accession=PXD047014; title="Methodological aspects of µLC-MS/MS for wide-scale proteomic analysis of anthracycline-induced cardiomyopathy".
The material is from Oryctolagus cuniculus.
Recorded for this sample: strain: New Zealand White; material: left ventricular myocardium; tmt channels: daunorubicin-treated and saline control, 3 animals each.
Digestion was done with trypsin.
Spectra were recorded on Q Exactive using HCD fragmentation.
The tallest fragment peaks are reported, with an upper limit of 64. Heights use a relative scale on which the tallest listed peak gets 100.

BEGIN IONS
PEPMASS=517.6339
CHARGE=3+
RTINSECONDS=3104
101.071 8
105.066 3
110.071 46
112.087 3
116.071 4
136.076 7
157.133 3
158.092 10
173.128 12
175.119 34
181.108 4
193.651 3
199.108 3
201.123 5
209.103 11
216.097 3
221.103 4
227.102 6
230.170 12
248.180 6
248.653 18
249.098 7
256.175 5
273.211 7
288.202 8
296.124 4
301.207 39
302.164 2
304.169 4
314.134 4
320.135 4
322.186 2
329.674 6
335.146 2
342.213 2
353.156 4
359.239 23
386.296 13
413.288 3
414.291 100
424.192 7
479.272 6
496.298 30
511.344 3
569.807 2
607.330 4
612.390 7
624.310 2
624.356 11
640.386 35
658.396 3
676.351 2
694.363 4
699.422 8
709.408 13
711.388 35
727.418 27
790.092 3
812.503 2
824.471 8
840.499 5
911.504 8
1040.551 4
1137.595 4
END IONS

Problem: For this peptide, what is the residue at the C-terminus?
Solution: Arginine, written R.

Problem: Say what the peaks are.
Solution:
175.119  y1 +R
288.202  y2 +L
359.239  y3 +A
496.298  y4 +H
248.653  y4²⁺
624.356  y5 +Q
711.388  y6 +S
824.471  y7 +L
911.504  y8 +S
1040.551  y9 +E
1137.595  y10 +P
301.207  b1 +[TMT6plex]-A
414.291  b2 +L
511.344  b3 +P
640.386  b4 +E
727.418  b5 +S
840.499  b6 +L
158.092  y1-NH3
342.213  y3-NH3
479.272  y4-NH3
607.330  y5-NH3
304.169  y5-NH3²⁺
694.363  y6-NH3
709.408  b5-H2O
273.211  a1
386.296  a2
612.390  a4
699.422  a5
812.503  a6
173.128  SL-CO internal
181.108  HA-CO internal
199.108  PE-CO internal
201.123  SL internal
209.103  HA internal
216.097  SQ internal
227.102  PE internal
296.124  PES-H2O internal
314.134  PES internal
322.186  HAL internal
335.146  SQH-H2O internal
353.156  SQH internal
424.192  SQHA internal
101.071  immonium Q
110.071  immonium H
112.087  immonium R-NH3
230.170  tag ion

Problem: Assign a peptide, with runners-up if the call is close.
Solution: [TMT6plex]-ALPESLSQHALR [near certain, 99%]